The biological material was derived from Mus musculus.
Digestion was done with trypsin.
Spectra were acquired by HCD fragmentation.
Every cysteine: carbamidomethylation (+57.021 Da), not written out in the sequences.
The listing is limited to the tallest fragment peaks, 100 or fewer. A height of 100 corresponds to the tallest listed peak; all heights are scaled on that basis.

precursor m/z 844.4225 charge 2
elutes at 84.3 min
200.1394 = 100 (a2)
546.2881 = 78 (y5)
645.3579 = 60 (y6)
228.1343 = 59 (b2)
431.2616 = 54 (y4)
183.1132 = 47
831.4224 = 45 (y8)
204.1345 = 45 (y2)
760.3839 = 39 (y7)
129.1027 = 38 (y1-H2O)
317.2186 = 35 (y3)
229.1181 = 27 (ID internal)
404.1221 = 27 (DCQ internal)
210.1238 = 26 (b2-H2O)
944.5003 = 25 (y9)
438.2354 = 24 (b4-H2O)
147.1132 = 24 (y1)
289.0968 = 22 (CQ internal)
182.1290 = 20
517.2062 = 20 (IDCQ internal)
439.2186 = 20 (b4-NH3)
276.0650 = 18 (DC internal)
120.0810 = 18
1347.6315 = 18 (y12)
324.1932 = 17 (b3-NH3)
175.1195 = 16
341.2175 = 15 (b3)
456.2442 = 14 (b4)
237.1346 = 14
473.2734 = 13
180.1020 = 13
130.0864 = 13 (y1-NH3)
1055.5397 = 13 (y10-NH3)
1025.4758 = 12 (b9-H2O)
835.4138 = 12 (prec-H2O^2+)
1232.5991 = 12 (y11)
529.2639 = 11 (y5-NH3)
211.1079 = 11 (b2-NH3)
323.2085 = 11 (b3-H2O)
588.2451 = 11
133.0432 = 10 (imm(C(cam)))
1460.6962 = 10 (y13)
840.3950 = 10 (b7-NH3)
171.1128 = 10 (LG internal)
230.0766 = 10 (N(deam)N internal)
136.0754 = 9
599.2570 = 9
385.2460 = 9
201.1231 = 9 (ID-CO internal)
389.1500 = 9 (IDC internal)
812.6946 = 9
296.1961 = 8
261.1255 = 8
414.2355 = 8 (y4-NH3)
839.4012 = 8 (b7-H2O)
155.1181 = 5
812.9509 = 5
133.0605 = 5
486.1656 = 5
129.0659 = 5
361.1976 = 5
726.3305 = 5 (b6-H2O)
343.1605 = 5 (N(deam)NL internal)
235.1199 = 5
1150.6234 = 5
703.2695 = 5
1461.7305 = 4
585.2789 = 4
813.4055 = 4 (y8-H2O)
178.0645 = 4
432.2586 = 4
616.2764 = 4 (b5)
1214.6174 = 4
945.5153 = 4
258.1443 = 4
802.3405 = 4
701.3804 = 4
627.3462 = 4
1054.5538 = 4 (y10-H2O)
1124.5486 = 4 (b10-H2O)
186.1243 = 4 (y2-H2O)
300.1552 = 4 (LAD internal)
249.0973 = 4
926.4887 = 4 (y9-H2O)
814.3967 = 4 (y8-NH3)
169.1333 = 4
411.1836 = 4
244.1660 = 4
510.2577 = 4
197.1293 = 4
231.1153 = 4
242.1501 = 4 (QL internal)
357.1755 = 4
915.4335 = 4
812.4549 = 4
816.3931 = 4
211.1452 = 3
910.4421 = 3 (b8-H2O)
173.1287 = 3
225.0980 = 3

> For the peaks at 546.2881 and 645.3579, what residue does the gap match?
The distance between the peaks is 99.0698, which fits the residue mass of valine (V), 99.0684.

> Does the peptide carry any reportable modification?
Yes - deamidation on N11.

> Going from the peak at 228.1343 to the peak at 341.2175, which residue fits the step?
They sit 113.0832 apart, and that matches leucine or isoleucine (L/I) (residue mass 113.0841).

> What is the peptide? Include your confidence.
QVIDCQLADVN(deam)NLGK
Chance of being right: 98%

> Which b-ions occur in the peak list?
b2, b3, b4 and b5.

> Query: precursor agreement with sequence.
Error +3.4 ppm vs. calculated m/z 844.4196.

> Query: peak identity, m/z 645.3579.
mz=645.3579; ion=y6; description=the last 6 residues (VNNLGK), charge 1+